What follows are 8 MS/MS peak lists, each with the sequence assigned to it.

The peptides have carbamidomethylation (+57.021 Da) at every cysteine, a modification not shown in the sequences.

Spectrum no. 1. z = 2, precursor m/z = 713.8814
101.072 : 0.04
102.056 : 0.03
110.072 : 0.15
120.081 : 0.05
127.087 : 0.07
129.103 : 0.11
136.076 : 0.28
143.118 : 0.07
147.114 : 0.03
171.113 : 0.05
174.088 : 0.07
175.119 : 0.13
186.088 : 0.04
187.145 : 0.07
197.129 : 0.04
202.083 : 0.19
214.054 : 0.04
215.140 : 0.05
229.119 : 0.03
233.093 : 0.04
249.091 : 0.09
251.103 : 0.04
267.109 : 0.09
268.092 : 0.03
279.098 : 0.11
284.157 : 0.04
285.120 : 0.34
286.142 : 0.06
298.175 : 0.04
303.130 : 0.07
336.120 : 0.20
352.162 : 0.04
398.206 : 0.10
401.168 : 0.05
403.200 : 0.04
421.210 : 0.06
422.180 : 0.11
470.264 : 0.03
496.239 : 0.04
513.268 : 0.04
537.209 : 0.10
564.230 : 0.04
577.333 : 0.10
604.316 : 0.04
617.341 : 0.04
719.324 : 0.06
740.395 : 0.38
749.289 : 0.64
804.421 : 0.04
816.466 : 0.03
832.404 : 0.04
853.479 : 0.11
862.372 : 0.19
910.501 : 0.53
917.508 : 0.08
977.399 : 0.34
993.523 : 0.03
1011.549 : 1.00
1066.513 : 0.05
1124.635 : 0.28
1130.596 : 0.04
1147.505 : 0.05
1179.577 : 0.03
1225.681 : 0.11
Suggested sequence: NSTITGIYSTTLR
Estimated probability: 99%
Annotated peaks:
101.072 : 0.04 <none>
102.056 : 0.03 <none>
110.072 : 0.15 <none>
120.081 : 0.05 <none>
127.087 : 0.07 <none>
129.103 : 0.11 <none>
136.076 : 0.28 <imm(Y)>
143.118 : 0.07 <GI-CO internal>
147.114 : 0.03 <none>
171.113 : 0.05 <GI internal>
174.088 : 0.07 <a2>
175.119 : 0.13 <y1>
186.088 : 0.04 <none>
187.145 : 0.07 <TI-CO internal>
197.129 : 0.04 <TI-H2O internal>
202.083 : 0.19 <b2>
214.054 : 0.04 <none>
215.140 : 0.05 <TI internal>
229.119 : 0.03 <none>
233.093 : 0.04 <YS-H2O internal>
249.091 : 0.09 <none>
251.103 : 0.04 <YS internal>
267.109 : 0.09 <none>
268.092 : 0.03 <none>
279.098 : 0.11 <none>
284.157 : 0.04 <none>
285.120 : 0.34 <b3-H2O>
286.142 : 0.06 <none>
298.175 : 0.04 <none>
303.130 : 0.07 <b3>
336.120 : 0.20 <none>
352.162 : 0.04 <none>
398.206 : 0.10 <b4-H2O>
401.168 : 0.05 <none>
403.200 : 0.04 <none>
421.210 : 0.06 <GIYS internal>
422.180 : 0.11 <none>
470.264 : 0.03 <none>
496.239 : 0.04 <none>
513.268 : 0.04 <none>
537.209 : 0.10 <none>
564.230 : 0.04 <none>
577.333 : 0.10 <y5>
604.316 : 0.04 <none>
617.341 : 0.04 <none>
719.324 : 0.06 <none>
740.395 : 0.38 <y6>
749.289 : 0.64 <none>
804.421 : 0.04 <none>
816.466 : 0.03 <none>
832.404 : 0.04 <none>
853.479 : 0.11 <y7>
862.372 : 0.19 <none>
910.501 : 0.53 <y8>
917.508 : 0.08 <none>
977.399 : 0.34 <none>
993.523 : 0.03 <none>
1011.549 : 1.00 <y9>
1066.513 : 0.05 <none>
1124.635 : 0.28 <y10>
1130.596 : 0.04 <none>
1147.505 : 0.05 <none>
1179.577 : 0.03 <none>
1225.681 : 0.11 <y11>

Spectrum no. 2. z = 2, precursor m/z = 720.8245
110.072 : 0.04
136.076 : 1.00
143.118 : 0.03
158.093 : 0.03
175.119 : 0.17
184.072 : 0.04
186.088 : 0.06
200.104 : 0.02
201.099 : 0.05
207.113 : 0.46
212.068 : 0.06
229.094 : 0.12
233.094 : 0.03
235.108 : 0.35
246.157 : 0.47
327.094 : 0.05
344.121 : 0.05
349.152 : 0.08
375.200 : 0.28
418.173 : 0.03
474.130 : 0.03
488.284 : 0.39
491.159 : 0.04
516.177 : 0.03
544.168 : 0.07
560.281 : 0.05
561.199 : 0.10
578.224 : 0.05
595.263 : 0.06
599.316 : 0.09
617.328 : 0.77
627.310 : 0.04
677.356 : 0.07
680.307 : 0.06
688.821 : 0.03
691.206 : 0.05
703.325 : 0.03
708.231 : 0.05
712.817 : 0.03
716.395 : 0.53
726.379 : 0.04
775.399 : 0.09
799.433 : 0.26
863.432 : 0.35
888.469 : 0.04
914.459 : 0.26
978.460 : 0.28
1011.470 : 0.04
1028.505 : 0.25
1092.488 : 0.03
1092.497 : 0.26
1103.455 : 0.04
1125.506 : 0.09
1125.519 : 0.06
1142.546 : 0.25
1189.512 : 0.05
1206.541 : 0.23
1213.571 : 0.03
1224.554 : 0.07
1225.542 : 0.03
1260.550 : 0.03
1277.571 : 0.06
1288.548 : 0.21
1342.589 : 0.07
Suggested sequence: YANNDM[Oxidation]VELEAR
Estimated probability: 99%
Annotated peaks:
110.072 : 0.04 <none>
136.076 : 1.00 <imm(Y)>
143.118 : 0.03 <none>
158.093 : 0.03 <y1-NH3>
175.119 : 0.17 <y1>
184.072 : 0.04 <none>
186.088 : 0.06 <AN internal>
200.104 : 0.02 <none>
201.099 : 0.05 <NN-CO internal>
207.113 : 0.46 <a2>
212.068 : 0.06 <none>
229.094 : 0.12 <NN internal>
233.094 : 0.03 <none>
235.108 : 0.35 <b2>
246.157 : 0.47 <y2>
327.094 : 0.05 <none>
344.121 : 0.05 <NND internal>
349.152 : 0.08 <b3>
375.200 : 0.28 <y3>
418.173 : 0.03 <none>
474.130 : 0.03 <none>
488.284 : 0.39 <y4>
491.159 : 0.04 <NNDM[Oxidation] internal>
516.177 : 0.03 <none>
544.168 : 0.07 <none>
560.281 : 0.05 <none>
561.199 : 0.10 <b5-NH3>
578.224 : 0.05 <b5>
595.263 : 0.06 <y10-NH3^2>
599.316 : 0.09 <y5-H2O>
617.328 : 0.77 <y5>
627.310 : 0.04 <none>
677.356 : 0.07 <none>
680.307 : 0.06 <none>
688.821 : 0.03 <none>
691.206 : 0.05 <none>
703.325 : 0.03 <none>
708.231 : 0.05 <b6-NH3>
712.817 : 0.03 <none>
716.395 : 0.53 <y6>
726.379 : 0.04 <none>
775.399 : 0.09 <none>
799.433 : 0.26 <y7-CH4SO>
863.432 : 0.35 <y7>
888.469 : 0.04 <none>
914.459 : 0.26 <y8-CH4SO>
978.460 : 0.28 <y8>
1011.470 : 0.04 <none>
1028.505 : 0.25 <y9-CH4SO>
1092.488 : 0.03 <none>
1092.497 : 0.26 <y9>
1103.455 : 0.04 <none>
1125.506 : 0.09 <none>
1125.519 : 0.06 <none>
1142.546 : 0.25 <y10-CH4SO>
1189.512 : 0.05 <y10-NH3>
1206.541 : 0.23 <y10>
1213.571 : 0.03 <none>
1224.554 : 0.07 <none>
1225.542 : 0.03 <none>
1260.550 : 0.03 <y11-NH3>
1277.571 : 0.06 <none>
1288.548 : 0.21 <none>
1342.589 : 0.07 <none>

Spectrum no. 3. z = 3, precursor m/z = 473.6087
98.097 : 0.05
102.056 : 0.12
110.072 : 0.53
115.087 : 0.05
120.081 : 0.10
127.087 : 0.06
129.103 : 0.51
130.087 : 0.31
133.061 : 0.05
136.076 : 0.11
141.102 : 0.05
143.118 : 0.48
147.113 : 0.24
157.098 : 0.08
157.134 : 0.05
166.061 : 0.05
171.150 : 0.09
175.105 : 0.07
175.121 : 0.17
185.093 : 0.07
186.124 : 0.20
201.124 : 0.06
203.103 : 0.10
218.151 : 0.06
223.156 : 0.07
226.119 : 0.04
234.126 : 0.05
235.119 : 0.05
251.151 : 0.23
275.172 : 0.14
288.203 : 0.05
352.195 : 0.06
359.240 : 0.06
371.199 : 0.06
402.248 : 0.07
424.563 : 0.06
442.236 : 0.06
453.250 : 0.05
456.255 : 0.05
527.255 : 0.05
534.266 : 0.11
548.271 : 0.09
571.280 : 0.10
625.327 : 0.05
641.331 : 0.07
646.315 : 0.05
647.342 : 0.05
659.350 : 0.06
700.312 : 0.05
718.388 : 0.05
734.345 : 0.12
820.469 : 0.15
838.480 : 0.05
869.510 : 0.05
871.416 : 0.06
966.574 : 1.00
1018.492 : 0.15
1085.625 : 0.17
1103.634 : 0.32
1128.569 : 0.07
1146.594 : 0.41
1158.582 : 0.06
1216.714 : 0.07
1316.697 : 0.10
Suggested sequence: TTLHPQIRPVEK
Estimated probability: 90%
Annotated peaks:
98.097 : 0.05 <none>
102.056 : 0.12 <imm(E)>
110.072 : 0.53 <imm(H)>
115.087 : 0.05 <none>
120.081 : 0.10 <none>
127.087 : 0.06 <none>
129.103 : 0.51 <y1-H2O>
130.087 : 0.31 <y1-NH3>
133.061 : 0.05 <none>
136.076 : 0.11 <none>
141.102 : 0.05 <none>
143.118 : 0.48 <none>
147.113 : 0.24 <y1>
157.098 : 0.08 <none>
157.134 : 0.05 <none>
166.061 : 0.05 <none>
171.150 : 0.09 <none>
175.105 : 0.07 <a2>
175.121 : 0.17 <none>
185.093 : 0.07 <b2-H2O>
186.124 : 0.20 <none>
201.124 : 0.06 <none>
203.103 : 0.10 <b2>
218.151 : 0.06 <none>
223.156 : 0.07 <none>
226.119 : 0.04 <none>
234.126 : 0.05 <none>
235.119 : 0.05 <none>
251.151 : 0.23 <none>
275.172 : 0.14 <none>
288.203 : 0.05 <none>
352.195 : 0.06 <none>
359.240 : 0.06 <none>
371.199 : 0.06 <none>
402.248 : 0.07 <none>
424.563 : 0.06 <none>
442.236 : 0.06 <none>
453.250 : 0.05 <b4>
456.255 : 0.05 <none>
527.255 : 0.05 <none>
534.266 : 0.11 <none>
548.271 : 0.09 <none>
571.280 : 0.10 <none>
625.327 : 0.05 <none>
641.331 : 0.07 <none>
646.315 : 0.05 <none>
647.342 : 0.05 <none>
659.350 : 0.06 <none>
700.312 : 0.05 <none>
718.388 : 0.05 <none>
734.345 : 0.12 <none>
820.469 : 0.15 <none>
838.480 : 0.05 <none>
869.510 : 0.05 <none>
871.416 : 0.06 <none>
966.574 : 1.00 <y8>
1018.492 : 0.15 <none>
1085.625 : 0.17 <y9-H2O>
1103.634 : 0.32 <y9>
1128.569 : 0.07 <none>
1146.594 : 0.41 <none>
1158.582 : 0.06 <none>
1216.714 : 0.07 <y10>
1316.697 : 0.10 <none>

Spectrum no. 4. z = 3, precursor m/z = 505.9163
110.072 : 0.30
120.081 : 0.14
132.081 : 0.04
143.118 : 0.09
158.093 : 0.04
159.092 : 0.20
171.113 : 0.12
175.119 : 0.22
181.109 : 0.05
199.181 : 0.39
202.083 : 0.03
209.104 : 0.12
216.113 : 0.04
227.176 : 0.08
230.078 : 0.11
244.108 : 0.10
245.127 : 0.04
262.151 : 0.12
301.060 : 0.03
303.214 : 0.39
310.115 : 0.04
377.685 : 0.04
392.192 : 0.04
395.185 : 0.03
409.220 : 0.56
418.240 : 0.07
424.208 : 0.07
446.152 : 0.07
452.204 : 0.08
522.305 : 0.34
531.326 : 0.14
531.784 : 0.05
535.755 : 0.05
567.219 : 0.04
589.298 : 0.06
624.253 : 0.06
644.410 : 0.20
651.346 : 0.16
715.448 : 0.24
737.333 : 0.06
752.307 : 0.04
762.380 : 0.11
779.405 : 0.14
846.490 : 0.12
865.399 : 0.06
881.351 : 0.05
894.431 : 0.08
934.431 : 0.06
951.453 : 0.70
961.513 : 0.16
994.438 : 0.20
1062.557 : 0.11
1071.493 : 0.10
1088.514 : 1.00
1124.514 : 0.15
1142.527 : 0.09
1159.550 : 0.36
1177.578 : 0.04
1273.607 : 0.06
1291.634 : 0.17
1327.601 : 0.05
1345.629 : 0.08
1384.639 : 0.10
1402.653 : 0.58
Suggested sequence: LGWAHGDQEIFSR
Estimated probability: 99%
Annotated peaks:
110.072 : 0.30 <imm(H)>
120.081 : 0.14 <imm(F)>
132.081 : 0.04 <none>
143.118 : 0.09 <a2>
158.093 : 0.04 <y1-NH3>
159.092 : 0.20 <imm(W)>
171.113 : 0.12 <b2>
175.119 : 0.22 <y1>
181.109 : 0.05 <AH-CO internal>
199.181 : 0.39 <none>
202.083 : 0.03 <none>
209.104 : 0.12 <AH internal>
216.113 : 0.04 <GW-CO internal>
227.176 : 0.08 <none>
230.078 : 0.11 <none>
244.108 : 0.10 <GW internal>
245.127 : 0.04 <y2-NH3>
262.151 : 0.12 <y2>
301.060 : 0.03 <none>
303.214 : 0.39 <none>
310.115 : 0.04 <HGD internal>
377.685 : 0.04 <none>
392.192 : 0.04 <y3-NH3>
395.185 : 0.03 <WAH internal>
409.220 : 0.56 <y3>
418.240 : 0.07 <none>
424.208 : 0.07 <none>
446.152 : 0.07 <none>
452.204 : 0.08 <GWAH internal>
522.305 : 0.34 <y4>
531.326 : 0.14 <none>
531.784 : 0.05 <none>
535.755 : 0.05 <y9-H2O^2>
567.219 : 0.04 <none>
589.298 : 0.06 <none>
624.253 : 0.06 <none>
644.410 : 0.20 <none>
651.346 : 0.16 <y5>
715.448 : 0.24 <none>
737.333 : 0.06 <b7>
752.307 : 0.04 <none>
762.380 : 0.11 <y6-NH3>
779.405 : 0.14 <y6>
846.490 : 0.12 <none>
865.399 : 0.06 <b8>
881.351 : 0.05 <none>
894.431 : 0.08 <y7>
934.431 : 0.06 <y8-NH3>
951.453 : 0.70 <y8>
961.513 : 0.16 <none>
994.438 : 0.20 <b9>
1062.557 : 0.11 <none>
1071.493 : 0.10 <y9-NH3>
1088.514 : 1.00 <y9>
1124.514 : 0.15 <none>
1142.527 : 0.09 <y10-NH3>
1159.550 : 0.36 <y10>
1177.578 : 0.04 <none>
1273.607 : 0.06 <none>
1291.634 : 0.17 <none>
1327.601 : 0.05 <none>
1345.629 : 0.08 <y11>
1384.639 : 0.10 <y12-H2O>
1402.653 : 0.58 <y12>

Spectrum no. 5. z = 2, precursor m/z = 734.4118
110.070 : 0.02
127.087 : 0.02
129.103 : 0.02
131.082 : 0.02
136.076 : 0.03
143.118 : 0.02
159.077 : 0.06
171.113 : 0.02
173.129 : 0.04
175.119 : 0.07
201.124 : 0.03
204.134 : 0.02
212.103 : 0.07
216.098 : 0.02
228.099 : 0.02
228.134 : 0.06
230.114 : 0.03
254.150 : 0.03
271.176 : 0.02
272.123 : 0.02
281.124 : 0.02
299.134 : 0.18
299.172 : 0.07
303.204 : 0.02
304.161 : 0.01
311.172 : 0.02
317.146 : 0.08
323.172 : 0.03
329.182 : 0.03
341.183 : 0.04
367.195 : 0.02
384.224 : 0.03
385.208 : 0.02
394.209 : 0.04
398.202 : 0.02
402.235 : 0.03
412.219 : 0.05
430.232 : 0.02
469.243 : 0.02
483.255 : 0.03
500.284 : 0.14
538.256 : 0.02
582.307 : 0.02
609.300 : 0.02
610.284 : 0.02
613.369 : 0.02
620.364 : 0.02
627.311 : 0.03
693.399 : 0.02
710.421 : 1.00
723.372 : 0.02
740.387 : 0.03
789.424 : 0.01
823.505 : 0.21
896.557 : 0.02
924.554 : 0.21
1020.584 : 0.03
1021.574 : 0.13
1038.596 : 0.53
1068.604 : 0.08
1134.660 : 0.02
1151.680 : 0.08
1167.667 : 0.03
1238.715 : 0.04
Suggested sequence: ASASINTLPLPVER
Estimated probability: 99%
Annotated peaks:
110.070 : 0.02 <none>
127.087 : 0.02 <none>
129.103 : 0.02 <none>
131.082 : 0.02 <a2>
136.076 : 0.03 <none>
143.118 : 0.02 <none>
159.077 : 0.06 <b2>
171.113 : 0.02 <none>
173.129 : 0.04 <SI-CO internal>
175.119 : 0.07 <y1>
201.124 : 0.03 <SI internal>
204.134 : 0.02 <none>
212.103 : 0.07 <b3-H2O>
216.098 : 0.02 <NT internal>
228.099 : 0.02 <none>
228.134 : 0.06 <IN internal>
230.114 : 0.03 <b3>
254.150 : 0.03 <none>
271.176 : 0.02 <none>
272.123 : 0.02 <none>
281.124 : 0.02 <none>
299.134 : 0.18 <b4-H2O>
299.172 : 0.07 <none>
303.204 : 0.02 <none>
304.161 : 0.01 <y2>
311.172 : 0.02 <INT-H2O internal>
317.146 : 0.08 <b4>
323.172 : 0.03 <none>
329.182 : 0.03 <INT internal>
341.183 : 0.04 <none>
367.195 : 0.02 <none>
384.224 : 0.03 <none>
385.208 : 0.02 <none>
394.209 : 0.04 <none>
398.202 : 0.02 <none>
402.235 : 0.03 <a5>
412.219 : 0.05 <b5-H2O>
430.232 : 0.02 <b5>
469.243 : 0.02 <none>
483.255 : 0.03 <y4-NH3>
500.284 : 0.14 <y4>
538.256 : 0.02 <none>
582.307 : 0.02 <none>
609.300 : 0.02 <none>
610.284 : 0.02 <none>
613.369 : 0.02 <y5>
620.364 : 0.02 <none>
627.311 : 0.03 <b7-H2O>
693.399 : 0.02 <y6-NH3>
710.421 : 1.00 <y6>
723.372 : 0.02 <none>
740.387 : 0.03 <none>
789.424 : 0.01 <none>
823.505 : 0.21 <y7>
896.557 : 0.02 <none>
924.554 : 0.21 <y8>
1020.584 : 0.03 <y9-H2O>
1021.574 : 0.13 <y9-NH3>
1038.596 : 0.53 <y9>
1068.604 : 0.08 <none>
1134.660 : 0.02 <y10-NH3>
1151.680 : 0.08 <y10>
1167.667 : 0.03 <none>
1238.715 : 0.04 <y11>

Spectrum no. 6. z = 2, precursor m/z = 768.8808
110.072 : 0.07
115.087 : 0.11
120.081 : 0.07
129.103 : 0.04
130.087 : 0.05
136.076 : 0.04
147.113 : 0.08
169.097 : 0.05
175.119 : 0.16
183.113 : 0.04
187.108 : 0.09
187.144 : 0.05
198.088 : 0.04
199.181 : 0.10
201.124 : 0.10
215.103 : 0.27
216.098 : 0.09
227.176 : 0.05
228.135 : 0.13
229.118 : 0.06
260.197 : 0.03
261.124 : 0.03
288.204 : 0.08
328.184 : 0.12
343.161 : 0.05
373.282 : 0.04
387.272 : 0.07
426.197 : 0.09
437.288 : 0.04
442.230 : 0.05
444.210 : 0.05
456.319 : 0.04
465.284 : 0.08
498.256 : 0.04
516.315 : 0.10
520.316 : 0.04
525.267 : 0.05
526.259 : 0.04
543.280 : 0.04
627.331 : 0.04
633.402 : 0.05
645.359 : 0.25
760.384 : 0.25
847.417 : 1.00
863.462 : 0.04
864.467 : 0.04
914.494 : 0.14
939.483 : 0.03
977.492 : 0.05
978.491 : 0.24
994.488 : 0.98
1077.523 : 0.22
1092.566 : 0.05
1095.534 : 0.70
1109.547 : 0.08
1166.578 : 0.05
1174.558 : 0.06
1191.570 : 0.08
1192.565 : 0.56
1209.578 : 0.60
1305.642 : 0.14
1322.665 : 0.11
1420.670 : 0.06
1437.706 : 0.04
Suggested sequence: VDLNTFSDEEVLR
Estimated probability: 99%
Annotated peaks:
110.072 : 0.07 <none>
115.087 : 0.11 <none>
120.081 : 0.07 <imm(F)>
129.103 : 0.04 <none>
130.087 : 0.05 <none>
136.076 : 0.04 <none>
147.113 : 0.08 <none>
169.097 : 0.05 <none>
175.119 : 0.16 <y1>
183.113 : 0.04 <none>
187.108 : 0.09 <a2>
187.144 : 0.05 <none>
198.088 : 0.04 <NT-H2O internal>
199.181 : 0.10 <none>
201.124 : 0.10 <DL-CO internal>
215.103 : 0.27 <b2>
216.098 : 0.09 <NT internal>
227.176 : 0.05 <none>
228.135 : 0.13 <LN internal>
229.118 : 0.06 <DL internal>
260.197 : 0.03 <none>
261.124 : 0.03 <none>
288.204 : 0.08 <y2>
328.184 : 0.12 <b3>
343.161 : 0.05 <DLN internal>
373.282 : 0.04 <none>
387.272 : 0.07 <y3>
426.197 : 0.09 <none>
437.288 : 0.04 <none>
442.230 : 0.05 <b4>
444.210 : 0.05 <DLNT internal>
456.319 : 0.04 <none>
465.284 : 0.08 <none>
498.256 : 0.04 <none>
516.315 : 0.10 <y4>
520.316 : 0.04 <none>
525.267 : 0.05 <b5-H2O>
526.259 : 0.04 <none>
543.280 : 0.04 <b5>
627.331 : 0.04 <none>
633.402 : 0.05 <none>
645.359 : 0.25 <y5>
760.384 : 0.25 <y6>
847.417 : 1.00 <y7>
863.462 : 0.04 <none>
864.467 : 0.04 <none>
914.494 : 0.14 <none>
939.483 : 0.03 <none>
977.492 : 0.05 <none>
978.491 : 0.24 <none>
994.488 : 0.98 <y8>
1077.523 : 0.22 <y9-H2O>
1092.566 : 0.05 <none>
1095.534 : 0.70 <y9>
1109.547 : 0.08 <none>
1166.578 : 0.05 <none>
1174.558 : 0.06 <none>
1191.570 : 0.08 <y10-H2O>
1192.565 : 0.56 <none>
1209.578 : 0.60 <y10>
1305.642 : 0.14 <y11-NH3>
1322.665 : 0.11 <y11>
1420.670 : 0.06 <y12-NH3>
1437.706 : 0.04 <none>

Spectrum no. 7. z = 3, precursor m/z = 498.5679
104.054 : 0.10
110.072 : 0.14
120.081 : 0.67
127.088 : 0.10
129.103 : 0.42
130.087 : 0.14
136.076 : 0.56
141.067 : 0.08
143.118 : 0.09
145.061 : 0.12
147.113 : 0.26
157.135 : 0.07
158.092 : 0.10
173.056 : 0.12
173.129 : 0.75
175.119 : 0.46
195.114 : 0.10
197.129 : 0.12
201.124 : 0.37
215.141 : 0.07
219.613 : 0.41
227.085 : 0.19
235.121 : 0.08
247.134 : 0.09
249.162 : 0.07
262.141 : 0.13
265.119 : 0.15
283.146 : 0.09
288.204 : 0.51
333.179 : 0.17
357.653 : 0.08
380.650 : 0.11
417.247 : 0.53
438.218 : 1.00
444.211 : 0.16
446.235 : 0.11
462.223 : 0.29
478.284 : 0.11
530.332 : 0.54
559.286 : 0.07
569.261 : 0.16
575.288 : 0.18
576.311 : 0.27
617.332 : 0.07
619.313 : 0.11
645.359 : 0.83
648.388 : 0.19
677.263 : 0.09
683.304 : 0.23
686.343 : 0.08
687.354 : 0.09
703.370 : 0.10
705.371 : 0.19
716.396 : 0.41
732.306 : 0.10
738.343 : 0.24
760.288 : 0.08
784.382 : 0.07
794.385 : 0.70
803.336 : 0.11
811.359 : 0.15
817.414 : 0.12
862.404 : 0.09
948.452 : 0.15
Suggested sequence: DGGKM[Oxidation]DGTADIEIR
Estimated probability: 99%
Annotated peaks:
104.054 : 0.10 <imm(M)>
110.072 : 0.14 <none>
120.081 : 0.67 <none>
127.088 : 0.10 <none>
129.103 : 0.42 <none>
130.087 : 0.14 <none>
136.076 : 0.56 <none>
141.067 : 0.08 <none>
143.118 : 0.09 <none>
145.061 : 0.12 <a2>
147.113 : 0.26 <none>
157.135 : 0.07 <none>
158.092 : 0.10 <y1-NH3>
173.056 : 0.12 <b2>
173.129 : 0.75 <none>
175.119 : 0.46 <y1>
195.114 : 0.10 <none>
197.129 : 0.12 <none>
201.124 : 0.37 <none>
215.141 : 0.07 <none>
219.613 : 0.41 <none>
227.085 : 0.19 <none>
235.121 : 0.08 <none>
247.134 : 0.09 <none>
249.162 : 0.07 <none>
262.141 : 0.13 <none>
265.119 : 0.15 <none>
283.146 : 0.09 <none>
288.204 : 0.51 <y2>
333.179 : 0.17 <none>
357.653 : 0.08 <none>
380.650 : 0.11 <b8-H2O^2>
417.247 : 0.53 <y3>
438.218 : 1.00 <none>
444.211 : 0.16 <none>
446.235 : 0.11 <none>
462.223 : 0.29 <none>
478.284 : 0.11 <none>
530.332 : 0.54 <y4>
559.286 : 0.07 <none>
569.261 : 0.16 <none>
575.288 : 0.18 <none>
576.311 : 0.27 <none>
617.332 : 0.07 <none>
619.313 : 0.11 <none>
645.359 : 0.83 <y5>
648.388 : 0.19 <none>
677.263 : 0.09 <b7>
683.304 : 0.23 <none>
686.343 : 0.08 <none>
687.354 : 0.09 <none>
703.370 : 0.10 <none>
705.371 : 0.19 <none>
716.396 : 0.41 <y6>
732.306 : 0.10 <none>
738.343 : 0.24 <none>
760.288 : 0.08 <b8-H2O>
784.382 : 0.07 <none>
794.385 : 0.70 <none>
803.336 : 0.11 <none>
811.359 : 0.15 <none>
817.414 : 0.12 <none>
862.404 : 0.09 <none>
948.452 : 0.15 <none>

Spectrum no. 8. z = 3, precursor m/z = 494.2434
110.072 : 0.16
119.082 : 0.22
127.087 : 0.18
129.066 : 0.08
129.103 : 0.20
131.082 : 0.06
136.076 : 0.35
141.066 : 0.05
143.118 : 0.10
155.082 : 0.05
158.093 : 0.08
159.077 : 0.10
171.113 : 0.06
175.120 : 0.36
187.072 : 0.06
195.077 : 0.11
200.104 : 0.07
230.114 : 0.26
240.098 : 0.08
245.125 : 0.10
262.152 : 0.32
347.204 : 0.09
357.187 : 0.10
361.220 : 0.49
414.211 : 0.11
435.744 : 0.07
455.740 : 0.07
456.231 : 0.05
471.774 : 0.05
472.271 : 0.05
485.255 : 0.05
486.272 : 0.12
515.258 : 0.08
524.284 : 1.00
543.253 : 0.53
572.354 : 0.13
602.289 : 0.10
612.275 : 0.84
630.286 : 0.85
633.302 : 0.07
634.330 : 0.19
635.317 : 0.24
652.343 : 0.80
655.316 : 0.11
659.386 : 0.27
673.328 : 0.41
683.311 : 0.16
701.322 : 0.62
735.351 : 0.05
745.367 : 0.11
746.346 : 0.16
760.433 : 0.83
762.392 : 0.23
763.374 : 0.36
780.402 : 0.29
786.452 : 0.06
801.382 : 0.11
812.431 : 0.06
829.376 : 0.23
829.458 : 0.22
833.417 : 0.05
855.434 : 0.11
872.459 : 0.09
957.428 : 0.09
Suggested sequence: RAEGESAQQYVSR
Estimated probability: 99%
Annotated peaks:
110.072 : 0.16 <none>
119.082 : 0.22 <none>
127.087 : 0.18 <none>
129.066 : 0.08 <none>
129.103 : 0.20 <none>
131.082 : 0.06 <SA-CO internal>
136.076 : 0.35 <imm(Y)>
141.066 : 0.05 <SA-H2O internal>
143.118 : 0.10 <none>
155.082 : 0.05 <none>
158.093 : 0.08 <y1-NH3>
159.077 : 0.10 <SA internal>
171.113 : 0.06 <none>
175.120 : 0.36 <y1>
187.072 : 0.06 <EG internal>
195.077 : 0.11 <none>
200.104 : 0.07 <AQ internal>
230.114 : 0.26 <none>
240.098 : 0.08 <none>
245.125 : 0.10 <y2-NH3>
262.152 : 0.32 <y2>
347.204 : 0.09 <none>
357.187 : 0.10 <b3>
361.220 : 0.49 <y3>
414.211 : 0.11 <b4>
435.744 : 0.07 <none>
455.740 : 0.07 <none>
456.231 : 0.05 <none>
471.774 : 0.05 <none>
472.271 : 0.05 <none>
485.255 : 0.05 <none>
486.272 : 0.12 <none>
515.258 : 0.08 <a5>
524.284 : 1.00 <y4>
543.253 : 0.53 <b5>
572.354 : 0.13 <none>
602.289 : 0.10 <a6>
612.275 : 0.84 <b6-H2O>
630.286 : 0.85 <b6>
633.302 : 0.07 <none>
634.330 : 0.19 <y5-H2O>
635.317 : 0.24 <y5-NH3>
652.343 : 0.80 <y5>
655.316 : 0.11 <none>
659.386 : 0.27 <none>
673.328 : 0.41 <a7>
683.311 : 0.16 <b7-H2O>
701.322 : 0.62 <b7>
735.351 : 0.05 <none>
745.367 : 0.11 <none>
746.346 : 0.16 <none>
760.433 : 0.83 <none>
762.392 : 0.23 <y6-H2O>
763.374 : 0.36 <y6-NH3>
780.402 : 0.29 <y6>
786.452 : 0.06 <none>
801.382 : 0.11 <a8>
812.431 : 0.06 <none>
829.376 : 0.23 <b8>
829.458 : 0.22 <none>
833.417 : 0.05 <none>
855.434 : 0.11 <none>
872.459 : 0.09 <none>
957.428 : 0.09 <none>

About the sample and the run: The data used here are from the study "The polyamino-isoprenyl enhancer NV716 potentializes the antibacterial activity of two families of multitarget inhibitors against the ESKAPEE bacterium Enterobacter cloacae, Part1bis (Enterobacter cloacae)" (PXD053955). Taxon: Enterobacter cloacae. Cells treated overnight with probe plus NV716 were bead-lysed, clicked to desthiobiotin-PEG3-azide and enriched on streptavidin. Proteins ran briefly into a NuPAGE gel and were trypsin digested. LC-MS/MS ran on a Q Exactive Plus with HCD, label-free quantification. Enzyme: trypsin. Instrument = Q Exactive Plus. Fragment peaks have been charge-reduced to 1+ wherever their charge could be determined.